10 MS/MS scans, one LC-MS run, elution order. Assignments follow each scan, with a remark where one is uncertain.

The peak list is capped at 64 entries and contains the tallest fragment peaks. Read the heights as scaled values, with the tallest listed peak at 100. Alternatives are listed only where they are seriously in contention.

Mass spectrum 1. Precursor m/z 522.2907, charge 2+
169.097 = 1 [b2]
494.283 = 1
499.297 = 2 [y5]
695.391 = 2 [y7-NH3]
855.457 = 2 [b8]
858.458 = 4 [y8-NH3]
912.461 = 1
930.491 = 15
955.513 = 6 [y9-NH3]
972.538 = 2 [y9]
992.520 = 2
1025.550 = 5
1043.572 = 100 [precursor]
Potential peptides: {"APYGRPGRGL": "90%"}
Calculated mass: 1042.5672 Da
Precursor mass error: -0.3 ppm
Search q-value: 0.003

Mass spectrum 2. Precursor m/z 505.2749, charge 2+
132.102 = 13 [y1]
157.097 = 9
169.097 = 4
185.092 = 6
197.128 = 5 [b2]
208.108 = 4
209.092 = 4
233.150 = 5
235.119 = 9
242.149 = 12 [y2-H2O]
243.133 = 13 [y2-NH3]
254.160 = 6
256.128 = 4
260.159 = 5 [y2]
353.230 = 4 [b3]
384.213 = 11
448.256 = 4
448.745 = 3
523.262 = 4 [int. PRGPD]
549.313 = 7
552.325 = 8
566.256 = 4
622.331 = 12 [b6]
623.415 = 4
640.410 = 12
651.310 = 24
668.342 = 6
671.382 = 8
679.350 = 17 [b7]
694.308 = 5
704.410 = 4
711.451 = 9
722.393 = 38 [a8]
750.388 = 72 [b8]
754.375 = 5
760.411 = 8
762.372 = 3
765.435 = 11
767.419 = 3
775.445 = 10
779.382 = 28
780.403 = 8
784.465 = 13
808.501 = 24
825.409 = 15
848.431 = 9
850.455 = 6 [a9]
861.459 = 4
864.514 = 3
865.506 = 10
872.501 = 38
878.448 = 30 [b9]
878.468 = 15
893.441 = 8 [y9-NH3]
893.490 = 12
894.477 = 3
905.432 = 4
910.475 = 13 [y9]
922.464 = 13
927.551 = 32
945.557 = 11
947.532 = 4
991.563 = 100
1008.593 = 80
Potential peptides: {"VPRGPDGAQL": "99%"}
Calculated mass: 1008.5352 Da
Precursor mass error: +0.0 ppm
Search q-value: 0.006

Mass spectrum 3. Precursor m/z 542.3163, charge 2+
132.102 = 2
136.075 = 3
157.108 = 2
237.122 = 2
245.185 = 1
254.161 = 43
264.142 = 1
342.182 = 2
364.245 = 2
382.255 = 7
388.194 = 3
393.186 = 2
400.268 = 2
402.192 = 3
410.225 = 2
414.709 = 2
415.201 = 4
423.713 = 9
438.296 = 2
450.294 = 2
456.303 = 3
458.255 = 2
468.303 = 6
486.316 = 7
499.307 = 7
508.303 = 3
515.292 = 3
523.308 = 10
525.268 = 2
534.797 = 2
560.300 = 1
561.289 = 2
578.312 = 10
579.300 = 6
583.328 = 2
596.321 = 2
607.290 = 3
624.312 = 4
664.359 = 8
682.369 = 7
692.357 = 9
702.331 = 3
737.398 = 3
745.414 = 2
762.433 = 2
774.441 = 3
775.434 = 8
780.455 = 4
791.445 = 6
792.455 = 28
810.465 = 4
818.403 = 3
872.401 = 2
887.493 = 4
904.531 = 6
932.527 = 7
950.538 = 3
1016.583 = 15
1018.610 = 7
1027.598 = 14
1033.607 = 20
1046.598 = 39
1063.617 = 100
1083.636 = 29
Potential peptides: not identified

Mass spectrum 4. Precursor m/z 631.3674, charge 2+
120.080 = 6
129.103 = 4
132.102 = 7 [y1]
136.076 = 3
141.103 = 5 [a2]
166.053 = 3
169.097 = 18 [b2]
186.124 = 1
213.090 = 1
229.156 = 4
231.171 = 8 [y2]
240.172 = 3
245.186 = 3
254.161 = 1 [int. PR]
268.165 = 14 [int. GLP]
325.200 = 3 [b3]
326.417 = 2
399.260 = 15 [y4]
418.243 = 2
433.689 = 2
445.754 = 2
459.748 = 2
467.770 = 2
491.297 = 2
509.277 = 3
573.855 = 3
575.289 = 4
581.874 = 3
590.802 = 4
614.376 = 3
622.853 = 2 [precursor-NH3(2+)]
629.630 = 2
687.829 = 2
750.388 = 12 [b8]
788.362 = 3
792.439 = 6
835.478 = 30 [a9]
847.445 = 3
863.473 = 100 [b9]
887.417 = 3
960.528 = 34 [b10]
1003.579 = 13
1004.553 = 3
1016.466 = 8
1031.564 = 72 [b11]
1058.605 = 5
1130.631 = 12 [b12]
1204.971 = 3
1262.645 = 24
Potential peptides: {"APRPPSSGLPAVL": "95%"}
Calculated mass: 1260.7190 Da
Precursor mass error: +1.0 ppm
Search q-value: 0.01

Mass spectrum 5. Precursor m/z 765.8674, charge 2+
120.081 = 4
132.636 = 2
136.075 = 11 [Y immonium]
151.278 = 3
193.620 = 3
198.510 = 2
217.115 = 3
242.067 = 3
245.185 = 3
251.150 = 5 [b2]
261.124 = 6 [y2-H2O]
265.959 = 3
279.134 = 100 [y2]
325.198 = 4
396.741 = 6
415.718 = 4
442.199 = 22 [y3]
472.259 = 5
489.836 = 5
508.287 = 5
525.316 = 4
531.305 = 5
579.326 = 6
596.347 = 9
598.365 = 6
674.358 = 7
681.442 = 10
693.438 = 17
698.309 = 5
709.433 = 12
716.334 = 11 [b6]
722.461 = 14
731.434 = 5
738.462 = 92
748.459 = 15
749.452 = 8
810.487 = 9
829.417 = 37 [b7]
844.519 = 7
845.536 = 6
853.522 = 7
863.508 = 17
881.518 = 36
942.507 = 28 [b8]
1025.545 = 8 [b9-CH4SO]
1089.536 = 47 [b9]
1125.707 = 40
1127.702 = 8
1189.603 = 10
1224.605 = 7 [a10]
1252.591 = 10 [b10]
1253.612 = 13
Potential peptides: {"LHSYSQLLM(ox)YPY": "85%", "IHSYSQLLM(ox)YPY": "10%"}
Calculated mass: 1529.7225 Da
Precursor mass error: -1.4 ppm

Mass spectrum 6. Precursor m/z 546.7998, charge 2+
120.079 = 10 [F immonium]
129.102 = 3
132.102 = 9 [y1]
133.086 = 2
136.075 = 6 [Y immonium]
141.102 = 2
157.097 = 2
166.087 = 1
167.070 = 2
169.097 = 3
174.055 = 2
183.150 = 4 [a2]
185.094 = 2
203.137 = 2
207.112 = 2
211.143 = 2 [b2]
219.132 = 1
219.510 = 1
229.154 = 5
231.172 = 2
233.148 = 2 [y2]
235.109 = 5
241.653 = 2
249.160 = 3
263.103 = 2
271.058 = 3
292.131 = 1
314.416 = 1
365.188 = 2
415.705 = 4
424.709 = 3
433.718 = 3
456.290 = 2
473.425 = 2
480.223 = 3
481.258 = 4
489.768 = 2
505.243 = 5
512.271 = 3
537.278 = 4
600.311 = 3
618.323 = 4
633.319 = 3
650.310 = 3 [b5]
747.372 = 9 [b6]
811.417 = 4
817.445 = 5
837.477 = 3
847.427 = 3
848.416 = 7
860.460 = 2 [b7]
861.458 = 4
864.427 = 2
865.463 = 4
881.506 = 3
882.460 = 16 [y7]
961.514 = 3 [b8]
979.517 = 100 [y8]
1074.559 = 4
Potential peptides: {"IPYFEPLTL": "80%"}

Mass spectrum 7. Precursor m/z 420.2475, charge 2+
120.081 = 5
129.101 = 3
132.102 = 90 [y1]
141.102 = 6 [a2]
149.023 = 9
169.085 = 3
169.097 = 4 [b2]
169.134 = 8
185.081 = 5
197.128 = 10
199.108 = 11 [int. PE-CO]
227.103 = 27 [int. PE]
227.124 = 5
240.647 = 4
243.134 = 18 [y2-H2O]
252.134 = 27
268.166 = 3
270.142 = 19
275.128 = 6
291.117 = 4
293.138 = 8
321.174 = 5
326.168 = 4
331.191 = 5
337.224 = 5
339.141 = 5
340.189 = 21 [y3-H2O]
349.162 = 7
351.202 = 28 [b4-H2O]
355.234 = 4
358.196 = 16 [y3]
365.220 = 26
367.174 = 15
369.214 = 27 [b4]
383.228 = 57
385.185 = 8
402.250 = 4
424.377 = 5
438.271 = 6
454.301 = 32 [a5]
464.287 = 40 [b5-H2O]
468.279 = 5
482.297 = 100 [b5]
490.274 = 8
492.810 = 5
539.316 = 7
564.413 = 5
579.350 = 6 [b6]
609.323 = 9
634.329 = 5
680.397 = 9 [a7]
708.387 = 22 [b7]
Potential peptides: {"PALSIPEL": "40%", "VPATLPEL": "35%"}

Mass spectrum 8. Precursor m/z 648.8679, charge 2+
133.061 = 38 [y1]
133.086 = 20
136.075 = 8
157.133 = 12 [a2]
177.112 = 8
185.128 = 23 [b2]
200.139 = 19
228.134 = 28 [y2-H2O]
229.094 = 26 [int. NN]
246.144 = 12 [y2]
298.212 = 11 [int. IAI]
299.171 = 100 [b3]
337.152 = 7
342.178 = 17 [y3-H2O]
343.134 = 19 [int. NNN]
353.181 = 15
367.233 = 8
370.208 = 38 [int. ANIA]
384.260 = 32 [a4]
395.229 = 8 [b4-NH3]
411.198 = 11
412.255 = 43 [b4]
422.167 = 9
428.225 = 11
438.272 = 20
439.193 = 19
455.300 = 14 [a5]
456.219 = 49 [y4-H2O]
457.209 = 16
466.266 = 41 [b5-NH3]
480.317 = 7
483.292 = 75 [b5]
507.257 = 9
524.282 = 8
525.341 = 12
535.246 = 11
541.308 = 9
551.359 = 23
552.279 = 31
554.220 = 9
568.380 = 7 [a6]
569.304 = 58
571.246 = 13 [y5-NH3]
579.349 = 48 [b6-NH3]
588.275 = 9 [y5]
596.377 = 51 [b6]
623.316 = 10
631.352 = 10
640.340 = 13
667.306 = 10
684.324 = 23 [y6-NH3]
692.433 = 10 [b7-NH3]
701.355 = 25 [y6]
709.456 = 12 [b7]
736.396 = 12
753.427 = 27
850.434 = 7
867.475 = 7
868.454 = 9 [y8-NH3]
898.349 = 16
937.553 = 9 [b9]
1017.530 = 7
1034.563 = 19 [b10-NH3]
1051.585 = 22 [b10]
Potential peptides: {"LANIAILNNNLN": "99%"}
Calculated mass: 1295.7197 Da
Precursor mass error: +1.2 ppm
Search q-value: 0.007

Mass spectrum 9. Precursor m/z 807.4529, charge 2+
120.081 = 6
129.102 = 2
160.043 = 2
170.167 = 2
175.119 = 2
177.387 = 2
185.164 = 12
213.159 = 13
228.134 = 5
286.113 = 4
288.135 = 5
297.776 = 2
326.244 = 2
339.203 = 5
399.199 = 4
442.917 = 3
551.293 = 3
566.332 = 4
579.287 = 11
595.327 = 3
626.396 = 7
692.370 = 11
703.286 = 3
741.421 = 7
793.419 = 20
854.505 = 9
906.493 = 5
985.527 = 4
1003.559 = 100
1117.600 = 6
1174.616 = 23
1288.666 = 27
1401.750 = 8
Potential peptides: none found

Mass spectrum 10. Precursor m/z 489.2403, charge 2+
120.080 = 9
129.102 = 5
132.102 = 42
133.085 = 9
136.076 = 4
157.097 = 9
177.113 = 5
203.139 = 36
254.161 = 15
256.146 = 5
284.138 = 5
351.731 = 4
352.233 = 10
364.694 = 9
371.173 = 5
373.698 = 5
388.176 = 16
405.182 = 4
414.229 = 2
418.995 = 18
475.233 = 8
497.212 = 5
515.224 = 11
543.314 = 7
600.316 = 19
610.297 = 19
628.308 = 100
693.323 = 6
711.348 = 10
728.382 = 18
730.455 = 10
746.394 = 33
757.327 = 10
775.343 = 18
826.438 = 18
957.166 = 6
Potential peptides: unknown

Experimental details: Sample species: Homo sapiens. Sample details: strain: C1R.B*07:02; material: B-lymphoblastoid cells; genotype: transfected with HLA-B*07:02; treatment: uninfected; extract: HLA class I peptides immunopurified with W6/32 antibody; fraction: pool 1. These are peptides measured without any protease digest. Data acquired on Q Exactive.